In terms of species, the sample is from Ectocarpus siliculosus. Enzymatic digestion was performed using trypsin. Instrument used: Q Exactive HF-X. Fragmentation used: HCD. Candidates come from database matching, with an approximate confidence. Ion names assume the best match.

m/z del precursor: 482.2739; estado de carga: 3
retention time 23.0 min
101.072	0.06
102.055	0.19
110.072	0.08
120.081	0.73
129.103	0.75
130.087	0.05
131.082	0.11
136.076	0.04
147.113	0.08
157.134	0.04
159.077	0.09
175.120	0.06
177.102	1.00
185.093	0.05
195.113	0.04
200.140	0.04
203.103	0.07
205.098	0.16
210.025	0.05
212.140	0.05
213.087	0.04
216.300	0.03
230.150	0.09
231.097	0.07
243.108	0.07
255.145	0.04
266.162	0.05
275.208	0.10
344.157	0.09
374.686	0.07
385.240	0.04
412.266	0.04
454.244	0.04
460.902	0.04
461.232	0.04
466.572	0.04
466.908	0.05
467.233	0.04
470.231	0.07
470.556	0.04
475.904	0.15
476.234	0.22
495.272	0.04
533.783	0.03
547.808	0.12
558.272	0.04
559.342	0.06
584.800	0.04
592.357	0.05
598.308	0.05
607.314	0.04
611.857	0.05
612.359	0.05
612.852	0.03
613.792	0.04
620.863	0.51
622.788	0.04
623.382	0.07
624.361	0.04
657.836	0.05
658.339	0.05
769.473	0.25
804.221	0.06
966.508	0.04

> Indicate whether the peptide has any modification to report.
Modifications to report: none.

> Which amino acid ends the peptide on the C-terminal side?
Lysine, symbol K.

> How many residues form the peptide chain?
Number of residues: 13.

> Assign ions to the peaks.
147.113 y1 +K; 275.208 y2 +K; 412.266 y3 +H; 769.473 y6 +PIF; 385.240 y6(2+); 592.357 y10(2+); 620.863 y11(2+) +G; 205.098 b2 +GF; 129.103 y1-H2O; 130.087 y1-NH3; 611.857 y11-H2O(2+); 177.102 a2; 212.140 internal-TK-H2O; 230.150 internal-TK; 243.108 internal-GGQ; 266.162 internal-HK; 344.157 internal-GGQT; 495.272 internal-PIFH; 101.072 imm Q; 110.072 imm H; 120.081 imm F; 612.359 y11-H2O(2+) 13C

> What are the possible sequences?
GFGGQTKPIFHKK - 99%

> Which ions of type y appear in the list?
y1, y2, y3, y6, y10 and y11.

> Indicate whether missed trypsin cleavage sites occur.
1, located after K12.

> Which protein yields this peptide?
60S ribosomal protein L44 (Esi_0309_0038, D7FWP4), residues 83 to 95.

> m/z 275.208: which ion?
The peak at m/z 275.208 is the ion y2, which here means the last 2 residues (KK), charge 1+.